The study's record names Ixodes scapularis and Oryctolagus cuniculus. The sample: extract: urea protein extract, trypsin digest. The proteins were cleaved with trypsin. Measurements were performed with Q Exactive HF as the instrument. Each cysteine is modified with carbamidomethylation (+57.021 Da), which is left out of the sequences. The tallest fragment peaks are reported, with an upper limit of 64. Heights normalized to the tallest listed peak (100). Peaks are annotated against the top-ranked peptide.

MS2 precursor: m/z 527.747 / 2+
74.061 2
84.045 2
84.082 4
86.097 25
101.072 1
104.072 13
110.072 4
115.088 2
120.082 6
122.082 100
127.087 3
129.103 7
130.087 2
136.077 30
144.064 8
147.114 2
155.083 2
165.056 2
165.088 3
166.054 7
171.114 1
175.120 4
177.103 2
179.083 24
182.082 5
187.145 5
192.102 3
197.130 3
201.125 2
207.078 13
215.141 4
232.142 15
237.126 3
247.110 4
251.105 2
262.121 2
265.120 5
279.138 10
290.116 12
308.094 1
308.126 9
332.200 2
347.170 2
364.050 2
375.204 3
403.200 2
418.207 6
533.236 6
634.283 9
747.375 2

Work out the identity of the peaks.
immonium T: 74.06
immonium L/I: 86.10
immonium Y: 136.08
y1: 175.12
y2: 232.14
b2: 251.11
b3-H2O: 290.12
b3: 308.13
y3: 347.17
b4-H2O: 403.20
y4: 418.21
y5: 533.24
y6: 634.28
y7: 747.38

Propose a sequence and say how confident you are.
1. SYGLTDADGR | 0.99

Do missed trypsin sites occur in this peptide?
None present.

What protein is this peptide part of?
Structural constituent of cuticle, putative (IscW_ISCW019771, B7PWT8, Ixodes scapularis), residues 74 to 83 (other genes whose proteins hold it: 3).

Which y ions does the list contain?
y1, y2, y3, y4, y5, y6 and y7.

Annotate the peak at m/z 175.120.
The ion at m/z 175.120 is y1, corresponding to the last residue (R), charge 1+.